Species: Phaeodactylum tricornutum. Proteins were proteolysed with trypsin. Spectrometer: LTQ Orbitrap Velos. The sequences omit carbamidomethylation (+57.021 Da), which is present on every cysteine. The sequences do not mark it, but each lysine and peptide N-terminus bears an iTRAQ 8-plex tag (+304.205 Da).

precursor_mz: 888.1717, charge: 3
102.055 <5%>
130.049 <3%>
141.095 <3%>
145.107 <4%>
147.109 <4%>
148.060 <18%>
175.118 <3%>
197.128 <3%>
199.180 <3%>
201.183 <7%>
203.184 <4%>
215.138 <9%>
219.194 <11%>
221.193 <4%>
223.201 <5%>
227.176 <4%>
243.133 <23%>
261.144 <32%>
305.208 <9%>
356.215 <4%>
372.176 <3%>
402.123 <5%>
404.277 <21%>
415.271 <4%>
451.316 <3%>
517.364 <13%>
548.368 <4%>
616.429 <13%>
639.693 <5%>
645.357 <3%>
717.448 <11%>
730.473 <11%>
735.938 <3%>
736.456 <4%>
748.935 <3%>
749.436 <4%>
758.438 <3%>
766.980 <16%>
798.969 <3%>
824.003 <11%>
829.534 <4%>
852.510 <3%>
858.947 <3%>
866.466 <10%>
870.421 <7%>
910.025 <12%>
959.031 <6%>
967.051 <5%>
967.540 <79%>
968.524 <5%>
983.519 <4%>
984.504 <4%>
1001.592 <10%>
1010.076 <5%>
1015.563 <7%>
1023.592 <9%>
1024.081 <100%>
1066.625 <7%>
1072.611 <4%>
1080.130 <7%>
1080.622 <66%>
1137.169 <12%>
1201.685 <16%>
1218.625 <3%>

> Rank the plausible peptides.
VLVNVGDKVNGDDLILEIE
ID confidence: 0.99

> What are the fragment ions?
102.055 -> imm E; 130.049 -> y1-H2O; 148.060 -> y1; 199.180 -> LI-CO internal; 227.176 -> LI internal; 243.133 -> y2-H2O; 261.144 -> y2; 356.215 -> ILE internal; 372.176 -> y3-H2O; 402.123 -> NGDD internal; 404.277 -> b1; 517.364 -> b2; 616.429 -> b3; 717.448 -> b8^2; 730.473 -> b4; 766.980 -> b9^2; 824.003 -> b10^2; 829.534 -> b5; 852.510 -> b11^2; 910.025 -> b12^2; 959.031 -> b13-NH3^2; 967.540 -> b13^2; 1001.592 -> b7; 1015.563 -> b14-NH3^2; 1024.081 -> b14^2; 1080.622 -> b15^2; 1137.169 -> b16^2; 1201.685 -> b17^2